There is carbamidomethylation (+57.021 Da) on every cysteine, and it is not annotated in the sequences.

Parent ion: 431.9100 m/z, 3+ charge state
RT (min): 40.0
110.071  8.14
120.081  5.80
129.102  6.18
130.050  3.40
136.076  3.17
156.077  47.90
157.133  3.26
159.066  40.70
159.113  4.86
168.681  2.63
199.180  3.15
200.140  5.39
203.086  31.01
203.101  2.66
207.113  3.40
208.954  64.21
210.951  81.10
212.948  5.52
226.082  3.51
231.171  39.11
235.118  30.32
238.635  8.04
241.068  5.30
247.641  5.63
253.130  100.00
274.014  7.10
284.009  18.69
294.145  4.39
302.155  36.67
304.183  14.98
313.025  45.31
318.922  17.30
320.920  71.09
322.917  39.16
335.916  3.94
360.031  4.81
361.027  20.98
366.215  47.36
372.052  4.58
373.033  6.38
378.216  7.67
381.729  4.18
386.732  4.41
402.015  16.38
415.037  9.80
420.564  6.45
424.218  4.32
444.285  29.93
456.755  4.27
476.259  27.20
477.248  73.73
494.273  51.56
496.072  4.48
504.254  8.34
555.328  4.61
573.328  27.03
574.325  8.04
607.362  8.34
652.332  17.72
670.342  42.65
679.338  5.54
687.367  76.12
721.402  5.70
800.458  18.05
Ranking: {"KTTIENIQLPH": "99%"}
PTMs: none
Formula: C57H96N16O18
Bond coverage: 7 of 10
From protein: DNA replication licensing factor MCM4 (MCM4, P33991)
Neutral mass: 1292.708 Da
Stretches of unproven order: K1-I4
Identified fragments:
mz,ion
253.130,y2
687.367,b6
477.248,y4-NH3
494.273,y4
156.077,y1
366.215,y3
670.342,b6-NH3
235.118,y2-H2O
444.285,b4
573.328,b5
800.458,b7
304.183,y5++
607.362,y5
110.071,imm H
721.402,y6
247.641,y4++

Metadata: Sample from Homo sapiens. Peptides were fragmented with HCD.